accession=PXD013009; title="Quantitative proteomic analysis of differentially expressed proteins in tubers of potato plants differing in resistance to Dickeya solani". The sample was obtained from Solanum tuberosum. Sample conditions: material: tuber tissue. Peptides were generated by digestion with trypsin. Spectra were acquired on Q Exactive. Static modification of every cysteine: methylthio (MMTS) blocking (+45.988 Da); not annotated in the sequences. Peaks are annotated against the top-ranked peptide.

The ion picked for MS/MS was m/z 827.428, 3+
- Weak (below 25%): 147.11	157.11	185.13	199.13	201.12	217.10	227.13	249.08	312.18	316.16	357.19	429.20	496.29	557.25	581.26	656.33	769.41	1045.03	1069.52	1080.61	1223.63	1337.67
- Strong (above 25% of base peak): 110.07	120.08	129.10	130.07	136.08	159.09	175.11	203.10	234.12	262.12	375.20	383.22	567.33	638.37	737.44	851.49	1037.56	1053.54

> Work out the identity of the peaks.
110.07  imm(H)
120.08  imm(F)
159.09  imm(W)
185.13  int(AI)
234.12  a2
262.12  b2
312.18  y2
375.20  b3
383.22  y3
429.20  int(PGHH)
557.25  int(PGHHQ)
567.33  y5
638.37  y6
656.33  int(PGHHQV)
737.44  y7
851.49  y8
1037.56  y9
1045.03  y19-17^2+
1053.54  y19^2+
1223.63  y11
1337.67  y12

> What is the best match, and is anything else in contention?
NFLPGHHQVINGEWNVAAIAHR
Confidence: firm
Close rivals: none in contention

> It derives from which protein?
Formate dehydrogenase, mitochondrial (FDH1, Q07511), residues 167 to 188; the same sequence is also encoded elsewhere (other genes: 1).